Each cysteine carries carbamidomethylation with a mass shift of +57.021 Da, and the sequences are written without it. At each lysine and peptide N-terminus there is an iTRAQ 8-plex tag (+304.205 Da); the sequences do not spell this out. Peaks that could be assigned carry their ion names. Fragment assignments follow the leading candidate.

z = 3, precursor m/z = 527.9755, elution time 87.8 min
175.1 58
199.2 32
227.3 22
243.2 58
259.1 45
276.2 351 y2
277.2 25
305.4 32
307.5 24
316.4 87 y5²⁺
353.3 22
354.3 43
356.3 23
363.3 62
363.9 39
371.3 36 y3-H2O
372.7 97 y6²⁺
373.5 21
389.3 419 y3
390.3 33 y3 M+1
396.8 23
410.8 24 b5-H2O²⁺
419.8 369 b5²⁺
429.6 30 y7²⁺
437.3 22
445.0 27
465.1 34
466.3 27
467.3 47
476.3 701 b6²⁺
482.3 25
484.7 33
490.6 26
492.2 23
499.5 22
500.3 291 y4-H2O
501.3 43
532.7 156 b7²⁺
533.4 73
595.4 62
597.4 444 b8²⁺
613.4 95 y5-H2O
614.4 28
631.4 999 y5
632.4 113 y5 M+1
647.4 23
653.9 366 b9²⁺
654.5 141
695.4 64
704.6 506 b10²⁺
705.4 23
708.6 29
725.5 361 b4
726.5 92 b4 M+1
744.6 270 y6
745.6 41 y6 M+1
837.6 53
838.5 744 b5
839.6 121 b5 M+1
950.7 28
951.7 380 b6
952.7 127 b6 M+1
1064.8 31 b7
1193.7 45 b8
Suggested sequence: SFDALLIELTR
Confidence: very high, 99%
Mods: only the fixed ones
Formula: C65[13C]7H120N17[15N]O21
Precursor error: -2.1 ppm
Intensity explained: 84%
Bond coverage: 7 of 10
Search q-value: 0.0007
Protein: Serine/threonine-protein kinase DCLK2 (Dclk2, Q5MPA9)
Protein positions: 98-108
Observed mass: 1580.905 Da
Order not fixed by the main ion series: S1-A4

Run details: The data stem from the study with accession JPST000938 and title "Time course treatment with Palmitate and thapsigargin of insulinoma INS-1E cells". Species: Rattus rattus. Recorded for this sample: material: INS-1E insulinoma cells; strain: INS-1E. Proteins were digested with trypsin. The measurements used LTQ Orbitrap Velos as the mass spectrometer and CID for fragmentation. Fragment m/z values are accurate only to about 0.5.